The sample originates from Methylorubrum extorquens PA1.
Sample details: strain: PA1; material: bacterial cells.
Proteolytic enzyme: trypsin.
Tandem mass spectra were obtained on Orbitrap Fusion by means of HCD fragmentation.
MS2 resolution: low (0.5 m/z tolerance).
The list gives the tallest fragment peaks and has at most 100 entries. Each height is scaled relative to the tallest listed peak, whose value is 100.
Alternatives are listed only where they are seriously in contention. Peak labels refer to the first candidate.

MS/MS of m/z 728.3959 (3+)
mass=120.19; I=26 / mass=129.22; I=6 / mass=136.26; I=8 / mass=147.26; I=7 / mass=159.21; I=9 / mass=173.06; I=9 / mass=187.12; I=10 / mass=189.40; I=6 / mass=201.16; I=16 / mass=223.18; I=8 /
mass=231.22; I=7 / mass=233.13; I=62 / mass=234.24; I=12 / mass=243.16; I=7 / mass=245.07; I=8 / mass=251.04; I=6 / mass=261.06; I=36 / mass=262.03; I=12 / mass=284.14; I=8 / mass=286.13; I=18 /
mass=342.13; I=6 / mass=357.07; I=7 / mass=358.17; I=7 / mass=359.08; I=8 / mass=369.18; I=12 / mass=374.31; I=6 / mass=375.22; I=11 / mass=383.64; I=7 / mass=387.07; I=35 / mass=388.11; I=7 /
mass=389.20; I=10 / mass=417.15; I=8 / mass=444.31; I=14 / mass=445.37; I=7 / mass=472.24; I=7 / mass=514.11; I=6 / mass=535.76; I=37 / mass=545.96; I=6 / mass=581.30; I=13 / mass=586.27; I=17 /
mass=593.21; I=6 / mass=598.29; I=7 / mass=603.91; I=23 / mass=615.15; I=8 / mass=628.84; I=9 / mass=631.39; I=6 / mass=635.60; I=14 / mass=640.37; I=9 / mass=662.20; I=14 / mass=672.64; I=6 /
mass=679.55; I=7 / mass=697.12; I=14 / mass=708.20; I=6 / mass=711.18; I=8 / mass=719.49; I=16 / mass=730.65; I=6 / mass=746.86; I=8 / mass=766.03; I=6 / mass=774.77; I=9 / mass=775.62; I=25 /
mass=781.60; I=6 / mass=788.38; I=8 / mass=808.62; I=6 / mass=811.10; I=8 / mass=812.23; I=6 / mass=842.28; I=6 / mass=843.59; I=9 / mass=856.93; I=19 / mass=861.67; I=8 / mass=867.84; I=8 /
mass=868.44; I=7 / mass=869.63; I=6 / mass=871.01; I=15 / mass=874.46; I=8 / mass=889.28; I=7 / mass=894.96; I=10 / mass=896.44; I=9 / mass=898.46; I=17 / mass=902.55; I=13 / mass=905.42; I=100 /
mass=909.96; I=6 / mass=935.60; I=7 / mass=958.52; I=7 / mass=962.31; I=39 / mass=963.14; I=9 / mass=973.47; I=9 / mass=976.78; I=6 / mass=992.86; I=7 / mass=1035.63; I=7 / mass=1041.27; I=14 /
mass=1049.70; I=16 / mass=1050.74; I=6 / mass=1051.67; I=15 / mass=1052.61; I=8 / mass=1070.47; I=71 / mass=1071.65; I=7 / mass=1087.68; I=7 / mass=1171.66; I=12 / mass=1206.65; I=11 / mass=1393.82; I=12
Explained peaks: 147.26 -> y1+ +K | 444.31 -> y4+ +PTV | 581.30 -> y5+ +H | 935.60 -> y8+ +PEK | 1049.70 -> y9+ +N | 631.39 -> y11++ +LV | 697.12 -> y12++ +M | 774.77 -> y14++ +GV | 856.93 -> y15++ +Y | 603.91 -> y16+++ +P | 962.31 -> y17++ +N | 261.06 -> b2+ +LF | 375.22 -> b3+ +N | 472.24 -> b4+ +P | 129.22 -> y1-H2O+ | 243.16 -> b2-H2O+ | 358.17 -> b3-NH3+ | 861.67 -> b15-H2O++ | 233.13 -> a2+ | 905.42 -> y16++ or b8-NH3+ | 120.19 -> imm F | 136.26 -> imm Y | 1050.74 -> y9+ M+1
Top candidate: LFNPYGVMLVNPEKHPTVK [very strong, 99%]
Modified residues: none
Calculated mass: 2182.1609 Da
Backbone bonds with an ion: 11 of 18
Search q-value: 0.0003
Observed mass: 2182.166 Da
Order not shown by the fragments: L1-F2, G6-V7, L9-V10, P12-K14, P16-V18